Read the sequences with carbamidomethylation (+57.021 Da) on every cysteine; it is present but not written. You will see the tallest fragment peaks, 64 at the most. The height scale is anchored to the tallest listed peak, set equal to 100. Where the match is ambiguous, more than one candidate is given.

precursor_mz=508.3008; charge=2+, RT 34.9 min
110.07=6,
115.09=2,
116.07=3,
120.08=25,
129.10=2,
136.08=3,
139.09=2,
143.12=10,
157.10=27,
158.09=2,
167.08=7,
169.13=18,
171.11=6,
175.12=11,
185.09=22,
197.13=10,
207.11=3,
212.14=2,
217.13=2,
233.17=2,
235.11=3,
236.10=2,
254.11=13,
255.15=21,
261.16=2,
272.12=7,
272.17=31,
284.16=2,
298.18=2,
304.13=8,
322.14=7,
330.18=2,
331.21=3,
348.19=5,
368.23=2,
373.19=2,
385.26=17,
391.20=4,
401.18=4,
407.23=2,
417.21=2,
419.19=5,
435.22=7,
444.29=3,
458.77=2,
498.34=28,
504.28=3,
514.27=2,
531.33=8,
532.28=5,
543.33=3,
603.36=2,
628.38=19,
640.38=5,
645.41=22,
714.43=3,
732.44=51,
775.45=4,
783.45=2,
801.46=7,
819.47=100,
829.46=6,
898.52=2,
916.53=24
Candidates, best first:
- VPSSFLIPR (confidence 0.99)
Molecular formula: C48H78N12O12; Precursor mass error: +0.8 ppm; Explained intensity: 85%; Species: Homo sapiens; Measured neutral mass: 1014.587 Da; Residues whose order the peaks leave open: none
Fragment matches:
110.07=6 ?,
115.09=2 ?,
116.07=3 ?,
120.08=25 immonium F,
129.10=2 ?,
136.08=3 ?,
139.09=2 ?,
143.12=10 ?,
157.10=27 internal PS-CO,
158.09=2 y(1)-NH3+,
167.08=7 internal PS-H2O,
169.13=18 a(2)+,
171.11=6 ?,
175.12=11 y(1)+,
185.09=22 internal PS,
197.13=10 b(2)+,
207.11=3 internal SF-CO,
212.14=2 ?,
217.13=2 ?,
233.17=2 internal FL-CO,
235.11=3 internal SF,
236.10=2 ?,
254.11=13 internal PSS-H2O,
255.15=21 y(2)-NH3+,
261.16=2 internal FL,
272.12=7 internal PSS,
272.17=31 y(2)+,
284.16=2 b(3)+,
298.18=2 ?,
304.13=8 internal SSF-H2O,
322.14=7 internal SSF,
330.18=2 internal SFL-H2O,
331.21=3 ?,
348.19=5 internal SFL,
368.23=2 y(3)-NH3+,
373.19=2 ?,
385.26=17 y(3)+,
391.20=4 ?,
401.18=4 ?,
407.23=2 ?,
417.21=2 ?,
419.19=5 internal PSSF,
435.22=7 internal SSFL,
444.29=3 ?,
458.77=2 y(8)++,
498.34=28 y(4)+,
504.28=3 ?,
514.27=2 ?,
531.33=8 ?,
532.28=5 internal PSSFL,
543.33=3 ?,
603.36=2 ?,
628.38=19 y(5)-NH3+,
640.38=5 ?,
645.41=22 y(5)+,
714.43=3 y(6)-H2O+,
732.44=51 y(6)+,
775.45=4 ?,
783.45=2 ?,
801.46=7 y(7)-H2O+,
819.47=100 y(7)+,
829.46=6 ?,
898.52=2 y(8)-H2O+,
916.53=24 y(8)+

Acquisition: The sample derives from Homo sapiens. Conditions of this sample: clinical group: histologically normal; time: adult; material: platelets; extract: basic reversed-phase peptide fractionation; method: basic reversed-phase fractionation, LTQ Orbitrap Velos; fraction: 02. The protease here was trypsin. MS/MS fragmentation: HCD.